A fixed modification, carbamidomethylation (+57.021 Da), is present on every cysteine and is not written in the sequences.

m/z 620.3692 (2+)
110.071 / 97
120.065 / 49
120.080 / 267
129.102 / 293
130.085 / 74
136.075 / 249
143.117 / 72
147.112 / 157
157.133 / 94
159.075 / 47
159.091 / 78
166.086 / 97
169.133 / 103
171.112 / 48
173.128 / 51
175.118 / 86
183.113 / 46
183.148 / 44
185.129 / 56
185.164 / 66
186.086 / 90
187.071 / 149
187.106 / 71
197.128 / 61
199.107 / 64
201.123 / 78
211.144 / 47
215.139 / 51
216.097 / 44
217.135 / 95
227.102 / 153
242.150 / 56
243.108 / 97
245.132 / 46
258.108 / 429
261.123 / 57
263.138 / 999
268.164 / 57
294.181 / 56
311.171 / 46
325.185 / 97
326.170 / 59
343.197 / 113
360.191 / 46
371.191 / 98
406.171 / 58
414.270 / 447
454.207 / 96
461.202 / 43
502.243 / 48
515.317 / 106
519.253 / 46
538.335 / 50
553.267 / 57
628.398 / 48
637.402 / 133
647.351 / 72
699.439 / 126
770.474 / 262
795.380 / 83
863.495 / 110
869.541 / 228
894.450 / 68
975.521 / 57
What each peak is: 147.11 is y1; 414.27 is y4; 515.32 is y5; 628.40 is y6; 699.44 is y7; 770.47 is y8; 869.54 is y9; 187.07 is b2; 258.11 is b3; 371.19 is b4; 129.10 is y1-H2O; 130.09 is y1-NH3; 159.08 is a2; 343.20 is a4; 242.15 is internal-VAA; 268.16 is internal-PGL
Best match: ADAIVAAITPGLK
How sure: firm, 99%
Formula: C56H98N14O17 | Calculated mass: 1238.7234 Da | Precursor error: +0.3 ppm | Intensity explained: 37% | Cleavages seen: 9 of 12 | Measured neutral mass: 1238.724 Da | Residues the ladder does not order: A1-D2, P10-L12

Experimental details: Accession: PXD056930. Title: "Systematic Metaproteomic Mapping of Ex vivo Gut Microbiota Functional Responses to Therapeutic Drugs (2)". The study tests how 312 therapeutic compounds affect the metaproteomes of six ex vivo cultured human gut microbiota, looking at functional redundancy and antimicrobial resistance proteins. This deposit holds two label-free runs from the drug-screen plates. Sample conditions: organism: human gut metagenome; material: feces (ex vivo cultured gut microbiota). Proteolytic enzyme: trypsin. Measured on Orbitrap Exploris 480 (HCD).